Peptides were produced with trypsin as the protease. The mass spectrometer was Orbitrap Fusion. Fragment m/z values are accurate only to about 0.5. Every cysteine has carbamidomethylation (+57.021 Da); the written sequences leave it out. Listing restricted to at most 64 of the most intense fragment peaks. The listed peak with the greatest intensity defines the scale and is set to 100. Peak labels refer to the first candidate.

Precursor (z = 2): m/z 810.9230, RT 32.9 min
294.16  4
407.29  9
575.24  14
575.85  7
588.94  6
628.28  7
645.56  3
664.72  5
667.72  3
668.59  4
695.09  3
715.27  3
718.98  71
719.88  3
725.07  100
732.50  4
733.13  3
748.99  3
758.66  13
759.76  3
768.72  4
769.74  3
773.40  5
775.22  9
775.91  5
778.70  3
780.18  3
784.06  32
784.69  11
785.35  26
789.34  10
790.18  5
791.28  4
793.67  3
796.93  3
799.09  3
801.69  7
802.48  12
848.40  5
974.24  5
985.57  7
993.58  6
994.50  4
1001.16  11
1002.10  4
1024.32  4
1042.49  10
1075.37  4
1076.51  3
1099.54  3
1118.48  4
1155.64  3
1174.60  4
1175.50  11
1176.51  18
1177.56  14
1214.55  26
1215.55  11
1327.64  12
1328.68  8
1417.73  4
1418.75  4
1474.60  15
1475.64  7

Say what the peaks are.
294.16,y2
407.29,y3
993.58,y8
575.24,y9^2+
725.07,y12^2+
628.28,b6
985.57,b9
1099.54,b10
1214.55,b11
1327.64,b12
1474.60,b13
994.50,y8 isotope
1215.55,b11 isotope
1328.68,b12 isotope
1475.64,b13 isotope

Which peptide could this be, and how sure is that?
1. GDIADRPFINDLFK: high

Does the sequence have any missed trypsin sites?
The peptide contains none.

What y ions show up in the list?
y2, y3, y8, y9 and y12.